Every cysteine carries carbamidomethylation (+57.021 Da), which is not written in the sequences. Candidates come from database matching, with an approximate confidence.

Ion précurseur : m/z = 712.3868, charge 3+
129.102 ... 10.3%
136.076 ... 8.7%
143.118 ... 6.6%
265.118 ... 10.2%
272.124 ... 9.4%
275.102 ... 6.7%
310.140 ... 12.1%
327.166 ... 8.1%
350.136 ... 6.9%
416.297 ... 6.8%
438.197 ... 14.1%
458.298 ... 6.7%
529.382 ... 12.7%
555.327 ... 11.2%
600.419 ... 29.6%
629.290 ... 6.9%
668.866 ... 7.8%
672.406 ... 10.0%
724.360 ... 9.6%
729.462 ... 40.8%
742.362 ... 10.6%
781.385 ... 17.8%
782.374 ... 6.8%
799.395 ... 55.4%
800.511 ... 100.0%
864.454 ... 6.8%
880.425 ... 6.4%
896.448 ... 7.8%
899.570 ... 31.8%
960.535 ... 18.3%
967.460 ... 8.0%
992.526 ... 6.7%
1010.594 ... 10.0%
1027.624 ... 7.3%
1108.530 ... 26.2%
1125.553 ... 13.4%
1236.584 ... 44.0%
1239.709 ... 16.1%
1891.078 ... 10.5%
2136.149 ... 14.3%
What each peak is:
129.102,y1-H2O
272.124,internal-AEA
310.140,internal-PPD
416.297,y3
438.197,internal-PPDQ
529.382,y4
600.419,y5
629.290,b5
724.360,b6-H2O
729.462,y6
781.385,b7-H2O
782.374,b7-NH3
799.395,b7
896.448,b8
899.570,y8
1010.594,y9-NH3
1027.624,y9
1108.530,b10
1236.584,b11
1239.709,y11
1891.078,y17
Match: EDIRDLGPPDQVAEALIRK
Assignment confidence: very high, 99%
Chemical formula: C92H155N27O31
Calculated monoisotopic mass: 2134.1382 Da
Precursor error: +0.2 ppm
Explained intensity: 59%
Backbone bonds with an ion: 10 of 18
Source protein: PsbP C-terminal domain-containing protein (LOC100840391, A0A0Q3SFS4)
Location: 193-211
Precursor neutral mass: 2134.139 Da
Residues the ladder does not order: E1-D2, I3-D5, L6-G7, P9-D10, V12-A13, I17-K19

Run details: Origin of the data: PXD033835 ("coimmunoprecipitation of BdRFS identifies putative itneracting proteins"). The sample material stems from Brachypodium distachyon. Experimental condition: material: leaf; health: healthy; extract: co-immunoprecipitation eluate, in-gel trypsin digest. Proteolysis: trypsin. These spectra were measured on Q Exactive HF. Charge deconvolution was applied to those fragments whose charge was readable.